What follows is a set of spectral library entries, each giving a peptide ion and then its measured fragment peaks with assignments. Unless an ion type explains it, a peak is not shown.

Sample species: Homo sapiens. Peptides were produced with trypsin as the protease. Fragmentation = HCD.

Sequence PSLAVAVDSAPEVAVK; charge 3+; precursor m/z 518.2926
102.0553 (int. 8) <imm. E>
129.1021 (int. 20) <y1-H2O>
130.0863 (int. 16) <y1-NH3>
143.1178 (int. 10) <int(AV-CO)>
147.1127 (int. 34) <y1>
171.1127 (int. 10) <int(AV)>
201.1234 (int. 9) <int(SL)>
215.1027 (int. 11) <int(VD)>
227.1024 (int. 16) <int(PE)>
246.1814 (int. 7) <y2>
280.1648 (int. 11) <b3-H2O>
286.1398 (int. 10) <int(AVD)>
298.1756 (int. 13) <b3>
317.2183 (int. 11) <y3>
321.6946 (int. 45) <y6++>
326.1709 (int. 25) <int(PEV)>
351.2022 (int. 11) <b4-H2O>
369.2131 (int. 32) <b4>
397.2074 (int. 26) <int(APEV)>
416.2867 (int. 17) <y4>
450.2713 (int. 8) <b5-H2O>
468.2833 (int. 35) <b5>
496.2770 (int. 14) <int(PEVAV)>
511.3236 (int. 11) <a6>
521.3076 (int. 18) <b6-H2O>
539.3188 (int. 61) <b6>
638.3917 (int. 8) <b7>
642.3817 (int. 100) <y6>
713.4228 (int. 10) <y7>
753.4115 (int. 9) <b8>
800.4491 (int. 13) <y8>
822.4315 (int. 7) <b9-H2O>
915.4760 (int. 18) <y9>
ID confidence: secure, 99%

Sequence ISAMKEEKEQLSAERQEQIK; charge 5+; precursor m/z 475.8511
101.0716 (int. 5) <imm. Q>
102.0557 (int. 9) <imm. E>
104.0535 (int. 14) <imm. M>
129.1026 (int. 100) <y1-H2O>
130.0867 (int. 20) <y1-NH3>
147.1131 (int. 27) <y1>
173.1288 (int. 11) <a2>
201.1238 (int. 6) <b2>
260.1975 (int. 5) <y2>
501.2747 (int. 3) <y8++>
544.7900 (int. 14) <y9++>
601.3334 (int. 8) <y10++>
656.8516 (int. 4) <y11-NH3++>
658.3506 (int. 8) <y16+++>
665.3587 (int. 4) <y11++>
702.0272 (int. 6) <y17+++>
729.8791 (int. 5) <y12++>
858.4420 (int. 5) <y14++>
914.4640 (int. 4) <y15-NH3++>
922.9694 (int. 4) <y15++>
1088.5774 (int. 4) <y9>
ID confidence: secure, 99%

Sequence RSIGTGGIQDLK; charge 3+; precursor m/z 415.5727
129.1035 (int. 74) <y1-H2O>
130.0871 (int. 34) <y1-NH3>
147.1141 (int. 63) <y1>
249.1468 (int. 9) <b5-H2O++>
260.1992 (int. 100) <y2>
277.6585 (int. 38) <b6-H2O++>
329.2309 (int. 23) <a3>
357.1789 (int. 12) <int(IQD)>
357.2260 (int. 25) <b3>
375.2263 (int. 31) <y3>
485.2773 (int. 39) <y4-H2O>
486.2614 (int. 64) <y4-NH3>
487.3031 (int. 10) <a5>
497.2827 (int. 30) <b5-H2O>
503.2874 (int. 98) <y4>
515.2927 (int. 11) <b5>
572.3188 (int. 8) <b6>
611.3323 (int. 99) <b7-H2O>
616.3672 (int. 28) <y5>
629.3412 (int. 89) <b7>
673.3885 (int. 47) <y6>
724.4152 (int. 21) <b8-H2O>
730.4190 (int. 69) <y7>
ID confidence: secure, 99%